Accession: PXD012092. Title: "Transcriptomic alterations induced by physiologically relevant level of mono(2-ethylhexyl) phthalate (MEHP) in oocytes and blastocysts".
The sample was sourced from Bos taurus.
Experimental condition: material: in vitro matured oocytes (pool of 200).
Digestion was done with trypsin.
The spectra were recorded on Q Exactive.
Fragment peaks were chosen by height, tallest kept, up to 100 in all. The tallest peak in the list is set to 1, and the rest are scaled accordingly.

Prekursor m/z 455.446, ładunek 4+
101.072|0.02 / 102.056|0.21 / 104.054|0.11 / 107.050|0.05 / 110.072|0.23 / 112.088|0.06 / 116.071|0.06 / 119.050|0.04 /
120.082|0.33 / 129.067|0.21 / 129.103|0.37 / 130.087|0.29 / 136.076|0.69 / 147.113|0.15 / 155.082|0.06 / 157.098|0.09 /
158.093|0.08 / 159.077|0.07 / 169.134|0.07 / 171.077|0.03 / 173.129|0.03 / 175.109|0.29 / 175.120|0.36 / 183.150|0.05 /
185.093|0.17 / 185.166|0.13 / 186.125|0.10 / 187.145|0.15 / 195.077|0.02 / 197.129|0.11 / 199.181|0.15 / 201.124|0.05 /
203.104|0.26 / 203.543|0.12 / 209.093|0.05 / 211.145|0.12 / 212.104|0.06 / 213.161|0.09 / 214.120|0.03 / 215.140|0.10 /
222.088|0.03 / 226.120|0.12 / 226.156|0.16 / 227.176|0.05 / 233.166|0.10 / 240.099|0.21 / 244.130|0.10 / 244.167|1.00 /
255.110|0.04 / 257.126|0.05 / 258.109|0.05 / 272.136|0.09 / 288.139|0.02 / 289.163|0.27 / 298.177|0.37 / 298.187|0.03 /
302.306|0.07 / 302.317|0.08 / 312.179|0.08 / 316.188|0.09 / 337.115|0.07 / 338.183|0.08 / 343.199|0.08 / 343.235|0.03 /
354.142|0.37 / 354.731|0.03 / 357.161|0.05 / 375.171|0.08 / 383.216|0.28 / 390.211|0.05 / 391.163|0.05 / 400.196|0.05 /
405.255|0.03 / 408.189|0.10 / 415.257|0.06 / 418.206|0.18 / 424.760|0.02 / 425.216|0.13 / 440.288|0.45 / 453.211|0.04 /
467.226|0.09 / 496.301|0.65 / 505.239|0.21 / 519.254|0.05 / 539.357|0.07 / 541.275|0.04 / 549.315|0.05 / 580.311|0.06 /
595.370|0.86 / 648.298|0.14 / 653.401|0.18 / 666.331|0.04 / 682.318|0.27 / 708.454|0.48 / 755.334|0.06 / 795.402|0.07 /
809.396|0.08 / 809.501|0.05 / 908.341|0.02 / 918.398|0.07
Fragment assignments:
m/z 102.056: E immonium
m/z 104.054: M immonium
m/z 110.072: H immonium
m/z 112.088: R-NH3 immonium
m/z 136.076: Y immonium
m/z 158.093: y1-NH3
m/z 175.120: y1
m/z 226.120: b2-H2O
m/z 244.130: b2
m/z 272.136: y2-NH3
m/z 289.163: y2
m/z 357.161: b3-H2O
m/z 375.171: b3
m/z 400.196: y3-H2O
m/z 418.206: y3
m/z 505.239: y4
m/z 755.334: y6
m/z 918.398: y7
Match: DKMMNGSHYSYSENR (firm)
PTMs: none
Theoretical neutral mass: 1817.7461 Da
Matched intensity: 21%
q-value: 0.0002
Order not fixed by the main ion series: D1-K2, M4-H8, S10-Y11